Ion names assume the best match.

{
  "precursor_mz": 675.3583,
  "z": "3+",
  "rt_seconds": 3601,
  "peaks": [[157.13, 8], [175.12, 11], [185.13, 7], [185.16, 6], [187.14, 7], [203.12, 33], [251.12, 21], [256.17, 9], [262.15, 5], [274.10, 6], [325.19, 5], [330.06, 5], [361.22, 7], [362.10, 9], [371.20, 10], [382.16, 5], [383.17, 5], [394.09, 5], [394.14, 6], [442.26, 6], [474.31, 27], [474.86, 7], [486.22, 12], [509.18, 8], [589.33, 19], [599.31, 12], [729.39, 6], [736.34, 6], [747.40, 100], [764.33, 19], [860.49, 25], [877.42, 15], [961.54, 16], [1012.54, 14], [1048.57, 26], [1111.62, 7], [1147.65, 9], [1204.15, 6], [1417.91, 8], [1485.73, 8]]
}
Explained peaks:
internal-IA-28 157.13
y1 175.12
internal-IA 185.13
a2 251.12
internal-IAA 256.17
y2 262.15
internal-ASD 274.10
y3 361.22
internal-MDD 362.10
internal-DIAA 371.20
b3 394.14
y4 474.31
b4 509.18
y5 589.33
y7-18 729.39
a7 736.34
y7 747.40
b7 764.33
y8 860.49
b8 877.42
y9 961.54
y10 1048.57
y11 1147.65
Ranked matches:
- FMDDIAALVSTIASDIVSR	probable
PTMs: none; Chemical formula: C88H146N22O30S; Precursor mass error: +11.6 ppm; Share of listed intensity explained: 71%; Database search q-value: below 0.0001; Protein's organism: Homo sapiens; Observed mass: 2023.053 Da; Order not fixed by the main ion series: F1-D3, I5-A7, A13-S14

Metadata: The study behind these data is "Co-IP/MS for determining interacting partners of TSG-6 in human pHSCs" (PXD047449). The sample was obtained from Homo sapiens. Sample conditions: material: primary hepatic stellate cells; treatment: vehicle (PBS); time: 1 h; extract: anti-His tag co-immunoprecipitation. The proteins underwent trypsin digestion. Instrument: Orbitrap Fusion; fragmentation: HCD.